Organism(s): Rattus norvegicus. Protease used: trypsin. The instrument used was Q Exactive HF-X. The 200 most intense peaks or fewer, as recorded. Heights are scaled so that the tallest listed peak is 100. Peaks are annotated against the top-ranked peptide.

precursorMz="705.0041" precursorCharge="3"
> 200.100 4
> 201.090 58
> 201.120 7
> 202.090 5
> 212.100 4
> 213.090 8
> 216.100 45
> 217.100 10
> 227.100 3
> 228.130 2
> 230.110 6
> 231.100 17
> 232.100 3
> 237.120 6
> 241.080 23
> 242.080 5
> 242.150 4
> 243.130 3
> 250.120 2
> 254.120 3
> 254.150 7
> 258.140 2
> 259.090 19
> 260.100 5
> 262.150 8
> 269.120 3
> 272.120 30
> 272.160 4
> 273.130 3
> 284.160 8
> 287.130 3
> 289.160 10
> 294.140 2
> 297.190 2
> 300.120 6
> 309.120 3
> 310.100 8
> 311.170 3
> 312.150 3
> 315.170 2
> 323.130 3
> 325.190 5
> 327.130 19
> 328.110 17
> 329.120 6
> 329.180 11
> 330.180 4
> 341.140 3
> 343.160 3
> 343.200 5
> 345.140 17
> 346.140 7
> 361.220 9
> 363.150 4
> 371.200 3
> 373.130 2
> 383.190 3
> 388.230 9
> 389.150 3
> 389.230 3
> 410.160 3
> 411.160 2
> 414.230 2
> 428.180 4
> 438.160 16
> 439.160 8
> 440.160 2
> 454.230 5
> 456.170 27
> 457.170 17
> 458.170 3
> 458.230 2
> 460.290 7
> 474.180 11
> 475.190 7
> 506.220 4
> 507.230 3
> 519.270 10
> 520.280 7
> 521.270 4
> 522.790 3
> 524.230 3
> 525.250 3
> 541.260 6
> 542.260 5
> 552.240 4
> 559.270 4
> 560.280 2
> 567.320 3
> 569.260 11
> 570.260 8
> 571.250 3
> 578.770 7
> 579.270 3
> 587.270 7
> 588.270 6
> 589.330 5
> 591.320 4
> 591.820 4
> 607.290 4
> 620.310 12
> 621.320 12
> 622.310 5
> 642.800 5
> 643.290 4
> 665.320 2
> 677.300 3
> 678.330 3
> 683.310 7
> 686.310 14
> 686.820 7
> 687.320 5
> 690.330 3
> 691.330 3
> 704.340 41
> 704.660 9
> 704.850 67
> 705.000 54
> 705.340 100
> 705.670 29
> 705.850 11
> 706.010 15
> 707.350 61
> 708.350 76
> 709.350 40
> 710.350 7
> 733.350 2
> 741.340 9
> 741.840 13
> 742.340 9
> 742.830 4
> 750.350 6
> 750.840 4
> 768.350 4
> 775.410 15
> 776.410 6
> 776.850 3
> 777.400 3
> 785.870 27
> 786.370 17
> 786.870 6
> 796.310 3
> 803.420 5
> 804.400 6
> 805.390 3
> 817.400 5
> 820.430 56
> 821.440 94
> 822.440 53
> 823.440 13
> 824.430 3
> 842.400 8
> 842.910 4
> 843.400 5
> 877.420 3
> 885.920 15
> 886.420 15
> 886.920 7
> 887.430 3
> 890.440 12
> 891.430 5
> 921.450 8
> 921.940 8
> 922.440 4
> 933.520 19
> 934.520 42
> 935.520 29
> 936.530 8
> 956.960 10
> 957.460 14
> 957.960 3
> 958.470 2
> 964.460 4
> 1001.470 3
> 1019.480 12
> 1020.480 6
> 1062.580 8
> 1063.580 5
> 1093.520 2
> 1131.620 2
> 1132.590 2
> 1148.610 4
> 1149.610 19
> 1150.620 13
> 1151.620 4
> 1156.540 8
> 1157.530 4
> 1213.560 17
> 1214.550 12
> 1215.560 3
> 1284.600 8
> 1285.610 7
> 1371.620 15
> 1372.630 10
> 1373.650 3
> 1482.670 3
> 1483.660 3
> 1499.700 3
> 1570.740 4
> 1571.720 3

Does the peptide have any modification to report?
No.

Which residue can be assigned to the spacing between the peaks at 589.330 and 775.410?
The gap equals 186.080 and corresponds to tryptophan (W), which has a residue mass of 186.079.

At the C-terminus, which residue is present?
R (arginine).

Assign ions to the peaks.
201.09	b2
216.10	internal SAG
254.15	internal ASL-18
262.15	y2
272.12	b3
272.16	internal ASL
343.16	b4
343.20	internal AASL
361.22	y3
439.16	internal GHED
440.16	internal GHED+i
460.29	y4
578.77	y9^2
579.27	y9^2+i
589.33	y5
607.29	y10^2
642.80	y11^2
677.30	y12-18^2
686.31	y12^2
705.00	parent^3
705.34	parent^3+i
705.67	parent^3+2i
706.01	parent^3+3i
741.34	y13-18^2
741.84	y13-17^2
742.34	y13-17^2+i
750.35	y13^2
775.41	y6
776.41	y6+i
776.85	y14-18^2
785.87	y14^2
786.37	y14^2+i
786.87	y14^2+2i
842.40	y15^2
877.42	y16-17^2
885.92	y16^2
886.42	y16^2+i
886.92	y16^2+2i
890.44	y7
921.45	y17^2
956.96	y18^2
957.46	b11
958.47	b11+i
1001.47	y8-18
1019.48	y8
1020.48	y8+i
1156.54	y9
1213.56	y10
1284.60	y11
1285.61	y11+i
1371.62	y12
1372.63	y12+i
1482.67	y13-17
1499.70	y13
1570.74	y14

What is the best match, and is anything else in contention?
AEAASLAQSAGHEDWEVVSR
Assignment confidence: 99%